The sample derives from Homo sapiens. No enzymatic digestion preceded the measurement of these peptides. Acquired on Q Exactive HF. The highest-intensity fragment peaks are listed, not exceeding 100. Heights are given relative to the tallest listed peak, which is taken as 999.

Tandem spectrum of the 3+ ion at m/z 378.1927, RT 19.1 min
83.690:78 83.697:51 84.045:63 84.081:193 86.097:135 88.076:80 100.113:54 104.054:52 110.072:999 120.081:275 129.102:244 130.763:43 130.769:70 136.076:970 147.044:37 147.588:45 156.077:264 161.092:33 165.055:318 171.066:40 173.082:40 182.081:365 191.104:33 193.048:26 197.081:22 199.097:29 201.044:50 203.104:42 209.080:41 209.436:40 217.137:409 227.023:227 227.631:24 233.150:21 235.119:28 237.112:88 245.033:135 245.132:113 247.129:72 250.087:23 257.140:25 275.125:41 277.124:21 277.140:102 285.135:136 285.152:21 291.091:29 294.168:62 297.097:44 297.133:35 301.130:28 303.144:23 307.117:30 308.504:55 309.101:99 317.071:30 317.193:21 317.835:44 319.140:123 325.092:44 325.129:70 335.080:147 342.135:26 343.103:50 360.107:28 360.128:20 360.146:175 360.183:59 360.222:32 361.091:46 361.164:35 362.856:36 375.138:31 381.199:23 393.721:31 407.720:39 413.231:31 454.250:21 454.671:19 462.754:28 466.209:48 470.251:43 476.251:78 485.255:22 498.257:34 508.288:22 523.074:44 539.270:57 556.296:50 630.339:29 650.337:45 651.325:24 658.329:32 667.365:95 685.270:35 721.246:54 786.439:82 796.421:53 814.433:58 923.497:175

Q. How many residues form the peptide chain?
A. 9 amino acid residues.

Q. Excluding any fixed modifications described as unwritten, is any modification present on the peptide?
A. No, there is none to report.

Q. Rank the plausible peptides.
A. HRSTGKFHY
Conf.: high, 99%

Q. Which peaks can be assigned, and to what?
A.
| m/z | ion |
|---|---|
| 84.081 | K-NH3 immonium |
| 110.072 | H immonium |
| 120.081 | F immonium |
| 136.076 | Y immonium |
| 147.588 | b2²⁺ |
| 182.081 | y1 |
| 191.104 | b3²⁺ |
| 277.140 | b2-NH3 |
| 294.168 | b2 |
| 301.130 | y2-H2O |
| 319.140 | y2 |
| 381.199 | b3 |
| 407.720 | b7²⁺ |
| 413.231 | KFH internal |
| 466.209 | y3 |
| 470.251 | GKFH internal |
| 476.251 | b8²⁺ |
| 498.257 | y8²⁺ |
| 539.270 | b5 |
| 650.337 | b6-NH3 |
| 651.325 | y5 |
| 667.365 | b6 |
| 786.439 | a7 |
| 796.421 | b7-H2O |
| 814.433 | b7 |